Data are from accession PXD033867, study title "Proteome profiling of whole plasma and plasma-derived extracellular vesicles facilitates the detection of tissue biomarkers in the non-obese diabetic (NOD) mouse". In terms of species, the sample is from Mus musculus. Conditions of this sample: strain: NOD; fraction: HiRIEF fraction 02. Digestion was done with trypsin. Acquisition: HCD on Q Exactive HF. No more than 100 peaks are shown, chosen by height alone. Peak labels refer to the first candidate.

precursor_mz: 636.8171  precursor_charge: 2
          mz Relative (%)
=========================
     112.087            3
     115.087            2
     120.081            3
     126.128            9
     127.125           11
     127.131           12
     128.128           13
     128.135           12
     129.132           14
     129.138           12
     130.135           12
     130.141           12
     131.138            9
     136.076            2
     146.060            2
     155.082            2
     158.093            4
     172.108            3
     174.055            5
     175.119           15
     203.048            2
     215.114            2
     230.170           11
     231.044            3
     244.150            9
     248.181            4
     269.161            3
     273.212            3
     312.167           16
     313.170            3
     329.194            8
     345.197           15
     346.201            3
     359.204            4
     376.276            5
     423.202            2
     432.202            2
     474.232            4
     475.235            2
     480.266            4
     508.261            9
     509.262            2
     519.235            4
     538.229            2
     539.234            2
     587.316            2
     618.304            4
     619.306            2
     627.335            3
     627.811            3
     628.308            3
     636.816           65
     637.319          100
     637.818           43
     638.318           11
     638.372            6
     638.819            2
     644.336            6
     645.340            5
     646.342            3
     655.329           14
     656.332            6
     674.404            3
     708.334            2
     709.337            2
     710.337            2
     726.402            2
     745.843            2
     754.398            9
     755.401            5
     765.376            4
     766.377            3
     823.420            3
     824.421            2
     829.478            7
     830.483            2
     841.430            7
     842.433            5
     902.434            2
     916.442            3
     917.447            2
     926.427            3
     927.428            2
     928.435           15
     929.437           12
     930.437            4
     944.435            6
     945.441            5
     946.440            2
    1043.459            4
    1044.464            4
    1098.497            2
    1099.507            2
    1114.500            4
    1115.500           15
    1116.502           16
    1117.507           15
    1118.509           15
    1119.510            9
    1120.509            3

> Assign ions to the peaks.
175.119 (y1+ +R), 329.194 (y3+ +PG), 432.202 (y4+ +C), 519.235 (y5+ +S), 618.304 (y6+ +V), 765.376 (y7+ +F), 928.435 (y8+ +Y), 345.197 (b1+ +[TMT6plex]-D), 508.261 (b2+ +Y), 655.329 (b3+ +F), 754.398 (b4+ +V), 841.430 (b5+ +S), 944.435 (b6+ +C), 158.093 (y1-NH3+), 215.114 (y2-NH3+), 312.167 (y3-NH3+), 823.420 (b5-H2O+), 926.427 (b6-H2O+), 480.266 (a2+), 627.335 (a3+), 726.402 (a4+), 916.442 (a6+), 627.811 (precursor-H2O++), 628.308 (precursor-NH3++), 636.816 (precursor++), 155.082 (internal PG), 112.087 (R-NH3 immonium), 120.081 (F immonium), 136.076 (Y immonium), 230.170 (tag ion), 126.128 (reporter), 127.125 (reporter), 127.131 (reporter), 128.128 (reporter), 128.135 (reporter), 129.132 (reporter), 129.138 (reporter), 130.135 (reporter), 130.141 (reporter), 131.138 (reporter), 313.170 (y3-NH3+ isotope), 346.201 (b1+ isotope), 509.262 (b2+ isotope), 619.306 (y6+ isotope), 637.319 (precursor++ isotope), 637.818 (precursor++ 2nd isotope), 638.318 (precursor++ 3rd isotope), 656.332 (b3+ isotope), 755.401 (b4+ isotope), 766.377 (y7+ isotope), 824.421 (b5-H2O+ isotope), 842.433 (b5+ isotope), 917.447 (a6+ isotope), 927.428 (b6-H2O+ isotope), 929.437 (y8+ isotope), 930.437 (y8+ 2nd isotope), 945.441 (b6+ isotope), 946.440 (b6+ 2nd isotope)

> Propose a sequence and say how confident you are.
  [TMT6plex]-DYFVSCPGR - confident

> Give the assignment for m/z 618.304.
It is y6+ at m/z 618.304: the last 6 residues (VSCPGR), charge 1+.